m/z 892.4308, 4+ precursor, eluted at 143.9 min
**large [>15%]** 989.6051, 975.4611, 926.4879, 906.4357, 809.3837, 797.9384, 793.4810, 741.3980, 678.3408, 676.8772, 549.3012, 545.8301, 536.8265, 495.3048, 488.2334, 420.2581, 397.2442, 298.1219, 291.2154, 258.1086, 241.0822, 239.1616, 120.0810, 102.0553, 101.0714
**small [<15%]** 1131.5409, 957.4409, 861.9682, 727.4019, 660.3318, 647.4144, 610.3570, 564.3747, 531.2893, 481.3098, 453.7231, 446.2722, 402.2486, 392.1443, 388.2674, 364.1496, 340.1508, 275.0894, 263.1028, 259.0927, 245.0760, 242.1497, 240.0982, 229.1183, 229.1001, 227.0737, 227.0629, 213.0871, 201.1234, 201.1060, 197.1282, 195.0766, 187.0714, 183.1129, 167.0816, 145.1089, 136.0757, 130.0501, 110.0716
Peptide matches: {"(+144.10)-FK(+144.10)TQPVTFDEIQEVEEEGVS(+79.97)PMEEEK(+144.10)": "very high"}
Modifications: an iTRAQ 4-plex tag on the N-terminus, an iTRAQ 4-plex tag on K2, phosphorylation on S20 and an iTRAQ 4-plex tag on K26
Monoisotopic mass: 3565.6788 Da
Bond coverage: 15 of 25
Observed mass: 3565.694 Da
Stretches of unproven order: F1-K2, T3-Q4, P5-V6, F8-D9, V14-S20
Fragment assignments:
mz,ion
101.07,immonium Q
102.06,immonium E
120.08,immonium F
145.11,intact tag
183.11,int(VT-18)
187.07,int(EG)
197.13,int(PV)
201.11,int(PM-28)
201.12,int(VT)
229.10,int(PM)
229.12,int(EV)
240.10,int(QE-18)
241.08,int(EE-18)
242.15,int(IQ)
245.08,int(DE)
258.11,int(QE)
259.09,int(EE)
263.10,int(FD)
291.22,y1
364.15,int(TFD)
392.14,int(FDE)
397.24,b4^2
402.25,y2-18
420.26,y2
453.72,y6^2
488.23,y7-98^2
495.30,b6^2
531.29,y3-18
536.83,b7-18^2
545.83,b7^2
549.30,y3
564.37,b2
610.36,b8-18^2
647.41,b3-18
660.33,y4-18
676.88,b9^2
678.34,y4
741.40,b10^2
793.48,b4
797.94,b11^2
809.38,y5
861.97,b12^2
906.44,y6
926.49,b13^2
975.46,y7-98
989.61,b6
1131.54,y9-98

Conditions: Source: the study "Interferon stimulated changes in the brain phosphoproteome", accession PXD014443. The sample under study is from Mus musculus. Experimental condition: material: primary astrocytes; extract: singly phosphorylated peptides; fraction: 2. Proteins were digested with trypsin. Acquired on Q Exactive.